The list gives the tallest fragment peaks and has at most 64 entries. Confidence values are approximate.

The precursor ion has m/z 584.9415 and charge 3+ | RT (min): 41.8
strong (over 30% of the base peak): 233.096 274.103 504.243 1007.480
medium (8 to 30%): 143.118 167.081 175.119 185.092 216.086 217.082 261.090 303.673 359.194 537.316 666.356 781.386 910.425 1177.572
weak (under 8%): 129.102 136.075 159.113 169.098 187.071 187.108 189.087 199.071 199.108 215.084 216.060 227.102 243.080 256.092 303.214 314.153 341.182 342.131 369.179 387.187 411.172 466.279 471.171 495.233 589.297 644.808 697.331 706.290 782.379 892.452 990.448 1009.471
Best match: EMVSEGLPEDEAYKR
Estimated confidence: almost certain
Monoisotopic mass: 1751.8036 Da
Error: -0.5 ppm
Intensity explained: 77%
Bond coverage: 11 of 14
Protein match: Malolactic enzyme (IGS65_008360, A0AAX1K1Q5)
Protein positions: 305-319
Stretches of unproven order: E1-M2, S4-E5, G6-L7
Fragment annotation: 136.075 [imm. Y], 159.113 [internal VS-28], 169.098 [internal VS-18], 175.119 [y1], 187.071 [internal EG], 187.108 [internal VS], 189.087 [internal SE-28], 199.071 [internal SE-18], 199.108 [internal PE-28], 217.082 [internal SE], 227.102 [internal PE], 233.096 [a2], 243.080 [b2-18], 256.092 [internal SEG-18], 261.090 [b2], 274.103 [internal SEG], 303.214 [y2], 342.131 [internal PED], 387.187 [internal SEGL], 466.279 [y3], 471.171 [internal PEDE], 495.233 [y8-18^2+], 504.243 [y8^2+], 537.316 [y4], 589.297 [y10^2+], 644.808 [y11-18^2+], 666.356 [y5], 697.331 [y12^2+], 781.386 [y6], 910.425 [y7], 990.448 [y8-17], 1007.480 [y8], 1177.572 [y10]

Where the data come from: Organism: Streptococcus mutans serotype C. Bligh and Dyer protein extraction, trypsin/Lys-C digestion, nanoLC on C18 with a 260 min gradient, Q Exactive HF Orbitrap, label-free, data-dependent acquisition. Recorded for this sample: material: cytoplasmic membrane; medium: Terleckyj defined medium; genotype: wild type. Protein cleavage by trypsin. Measurements were performed with Q Exactive HF as the instrument.